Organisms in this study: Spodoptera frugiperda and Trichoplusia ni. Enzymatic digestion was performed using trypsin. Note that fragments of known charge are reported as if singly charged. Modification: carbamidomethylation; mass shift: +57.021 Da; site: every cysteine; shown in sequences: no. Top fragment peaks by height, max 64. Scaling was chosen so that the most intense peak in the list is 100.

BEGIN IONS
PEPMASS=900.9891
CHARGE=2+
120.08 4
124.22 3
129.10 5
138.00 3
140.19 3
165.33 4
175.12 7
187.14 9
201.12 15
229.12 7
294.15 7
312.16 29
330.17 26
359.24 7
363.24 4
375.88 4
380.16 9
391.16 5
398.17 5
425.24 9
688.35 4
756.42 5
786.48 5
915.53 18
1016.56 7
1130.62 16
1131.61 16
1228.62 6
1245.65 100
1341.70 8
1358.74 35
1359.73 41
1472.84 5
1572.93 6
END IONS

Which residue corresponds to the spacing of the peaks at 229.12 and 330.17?
Between the peaks lies a gap of 101.05, matching threonine (T), for which the residue mass is 101.05.

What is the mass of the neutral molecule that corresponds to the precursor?
(m/z − 1.00728) × 2 = 1799.964 Da.

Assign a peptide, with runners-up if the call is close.
EVTIIDNTETNLVALR
Posterior probability: 99%

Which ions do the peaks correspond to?
- y1+, 175.12
- a2+, 201.12
- b2+, 229.12
- b3-H2O+, 312.16
- b3+, 330.17
- y3+, 359.24
- b4-H2O+, 425.24
- y7+, 786.48
- y8+, 915.53
- y9+, 1016.56
- y10+, 1130.62
- y11-NH3+, 1228.62
- y11+, 1245.65
- y12-NH3+, 1341.70
- y12+, 1358.74

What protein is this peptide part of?
Pre-mRNA-splicing factor CWC22 homolog (LOC113501064, A0A7E5WB16, Trichoplusia ni), residues 398 to 413.

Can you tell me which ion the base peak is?
m/z 1245.65 is labelled y11+, which refers to the last 11 residues (DNTETNLVALR), charge 1+.